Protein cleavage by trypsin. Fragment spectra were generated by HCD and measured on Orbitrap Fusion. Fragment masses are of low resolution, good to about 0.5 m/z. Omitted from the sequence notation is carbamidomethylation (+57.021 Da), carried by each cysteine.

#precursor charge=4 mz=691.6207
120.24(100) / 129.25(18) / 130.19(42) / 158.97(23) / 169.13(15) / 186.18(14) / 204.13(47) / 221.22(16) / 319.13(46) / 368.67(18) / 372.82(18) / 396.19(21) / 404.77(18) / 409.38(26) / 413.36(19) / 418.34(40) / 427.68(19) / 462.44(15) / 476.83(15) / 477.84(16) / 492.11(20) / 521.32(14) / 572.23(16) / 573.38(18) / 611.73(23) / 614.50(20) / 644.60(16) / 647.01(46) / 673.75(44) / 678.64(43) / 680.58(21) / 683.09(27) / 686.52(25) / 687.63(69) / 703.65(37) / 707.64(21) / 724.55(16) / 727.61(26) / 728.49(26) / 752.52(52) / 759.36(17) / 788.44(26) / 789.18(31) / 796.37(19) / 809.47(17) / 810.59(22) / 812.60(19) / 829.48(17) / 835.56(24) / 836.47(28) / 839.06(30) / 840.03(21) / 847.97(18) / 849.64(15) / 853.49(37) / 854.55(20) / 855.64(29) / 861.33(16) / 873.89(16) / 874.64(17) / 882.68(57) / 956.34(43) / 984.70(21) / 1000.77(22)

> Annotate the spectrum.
[(204.13, "y2"), (319.13, "y3"), (418.34, "y4"), (727.61, "y7"), (855.64, "y9"), (984.70, "y10"), (647.01, "y13^2"), (703.65, "y14^2"), (788.44, "y16^2"), (839.06, "y17^2"), (882.68, "y18^2"), (956.34, "y19^2"), (752.52, "b6"), (853.49, "b7"), (1000.77, "b8"), (129.25, "y1-H2O"), (186.18, "y2-H2O"), (835.56, "b7-H2O"), (836.47, "b7-NH3"), (120.24, "imm(F)"), (854.55, "b7 iso1")]

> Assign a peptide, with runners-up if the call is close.
1. QLRPAWTFSTGLLNGHEGAPLVVDGK, 0.99